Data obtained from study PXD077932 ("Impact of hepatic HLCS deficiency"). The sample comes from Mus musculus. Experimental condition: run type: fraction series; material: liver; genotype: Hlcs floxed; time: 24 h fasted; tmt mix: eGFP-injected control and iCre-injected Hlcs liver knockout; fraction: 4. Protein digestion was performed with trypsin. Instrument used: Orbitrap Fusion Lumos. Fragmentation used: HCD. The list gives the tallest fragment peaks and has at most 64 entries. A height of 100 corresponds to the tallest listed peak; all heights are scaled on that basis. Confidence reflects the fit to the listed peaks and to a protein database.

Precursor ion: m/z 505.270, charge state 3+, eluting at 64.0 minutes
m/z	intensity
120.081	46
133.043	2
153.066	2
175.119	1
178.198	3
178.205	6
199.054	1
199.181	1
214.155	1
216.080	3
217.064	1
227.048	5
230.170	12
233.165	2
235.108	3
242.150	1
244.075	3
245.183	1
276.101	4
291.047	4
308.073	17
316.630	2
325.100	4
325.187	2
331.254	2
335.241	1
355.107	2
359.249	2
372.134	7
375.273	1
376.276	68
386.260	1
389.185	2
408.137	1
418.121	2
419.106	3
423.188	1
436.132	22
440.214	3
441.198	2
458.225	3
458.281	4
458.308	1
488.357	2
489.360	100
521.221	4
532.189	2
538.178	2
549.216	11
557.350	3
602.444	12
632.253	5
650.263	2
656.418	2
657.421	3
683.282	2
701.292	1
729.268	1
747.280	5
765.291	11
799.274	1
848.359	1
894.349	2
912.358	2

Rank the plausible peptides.
C[+57.0215]M[+15.9949]QLTDFILK[+229.1629] (confident, 99%)

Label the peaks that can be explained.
{"Imm-F": 120.081, "a1": 133.043, "QL-CO internal": 214.155, "whole tag": 230.170, "QL internal": 242.150, "b2-CH4SO": 244.075, "y2 2+": 245.183, "M[+15.9949]Q internal": 276.101, "b2": 308.073, "y1-NH3": 359.249, "b3-CH4SO": 372.134, "y1": 376.276, "M[+15.9949]QL internal": 389.185, "a3": 408.137, "b3-H2O": 418.121, "b3-NH3": 419.106, "b3": 436.132, "QLTD internal": 458.225, "y2": 489.360, "a4": 521.221, "b4-NH3": 532.189, "b4": 549.216, "y3": 602.444, "b5-H2O": 632.253, "b5": 650.263, "b6-CH4SO": 701.292, "b6-H2O": 747.280, "b6": 765.291, "b7-CH4SO": 848.359, "b7-H2O": 894.349, "b7": 912.358}

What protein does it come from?
Large ribosomal subunit protein eL14 (Rpl14, Q9CR57), residues 54 to 63 (not unique: other genes encoding it, 1).